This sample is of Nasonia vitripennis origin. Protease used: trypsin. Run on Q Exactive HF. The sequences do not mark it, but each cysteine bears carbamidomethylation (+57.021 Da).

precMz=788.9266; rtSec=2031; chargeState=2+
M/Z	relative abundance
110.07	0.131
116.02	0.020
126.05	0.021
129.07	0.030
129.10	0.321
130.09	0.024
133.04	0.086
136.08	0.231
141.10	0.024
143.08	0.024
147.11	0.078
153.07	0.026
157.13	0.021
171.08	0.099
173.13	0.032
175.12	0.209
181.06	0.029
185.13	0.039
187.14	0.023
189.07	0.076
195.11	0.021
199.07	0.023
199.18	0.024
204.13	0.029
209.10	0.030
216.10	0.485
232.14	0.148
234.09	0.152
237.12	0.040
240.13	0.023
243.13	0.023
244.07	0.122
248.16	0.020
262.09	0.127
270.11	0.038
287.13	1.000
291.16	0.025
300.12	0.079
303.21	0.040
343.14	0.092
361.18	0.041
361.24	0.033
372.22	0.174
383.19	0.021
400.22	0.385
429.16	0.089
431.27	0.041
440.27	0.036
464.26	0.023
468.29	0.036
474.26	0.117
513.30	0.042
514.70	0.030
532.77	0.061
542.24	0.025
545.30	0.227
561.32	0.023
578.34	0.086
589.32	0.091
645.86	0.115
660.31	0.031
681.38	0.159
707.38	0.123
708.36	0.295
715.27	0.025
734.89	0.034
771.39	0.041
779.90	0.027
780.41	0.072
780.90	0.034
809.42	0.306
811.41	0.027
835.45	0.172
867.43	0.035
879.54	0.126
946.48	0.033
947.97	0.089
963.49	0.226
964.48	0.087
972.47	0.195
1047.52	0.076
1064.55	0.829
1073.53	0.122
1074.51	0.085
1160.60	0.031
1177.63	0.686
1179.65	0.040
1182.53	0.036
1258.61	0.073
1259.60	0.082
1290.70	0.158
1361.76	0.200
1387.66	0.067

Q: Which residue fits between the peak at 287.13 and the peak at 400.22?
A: The match is leucine or isoleucine (L/I): gap 113.09, residue mass 113.08.

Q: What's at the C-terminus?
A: R = arginine.

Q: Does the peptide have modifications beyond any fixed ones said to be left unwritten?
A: No, none.

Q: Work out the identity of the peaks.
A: internal-AI-CO = 157.13; y1 = 175.12; internal-AI = 185.13; b2-NH3 = 199.07; b2 = 216.10; b3-NH3 = 270.11; b3 = 287.13; y2 = 303.21; a4 = 372.22; b4-NH3 = 383.19; b4 = 400.22; y3 = 431.27; b5 = 513.30; y8^2 = 532.77; y4 = 578.34; y9^2 = 589.32; y10^2 = 645.86; y11^2 = 681.38; y5 = 707.38; precursor-NH3^2 = 780.41; y6 = 835.45; y7 = 963.49; y8-NH3 = 1047.52; y8 = 1064.55; y9-NH3 = 1160.60; y9 = 1177.63; y10 = 1290.70; y11 = 1361.76

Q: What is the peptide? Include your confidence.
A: SQAIITQQEFQKR
Certainty: 99%
Other contenders: none in contention

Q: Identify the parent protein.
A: Eukaryotic translation initiation factor 5B (A0A7M7QB88), residues 908 to 920; number of other genes with the same peptide: 1.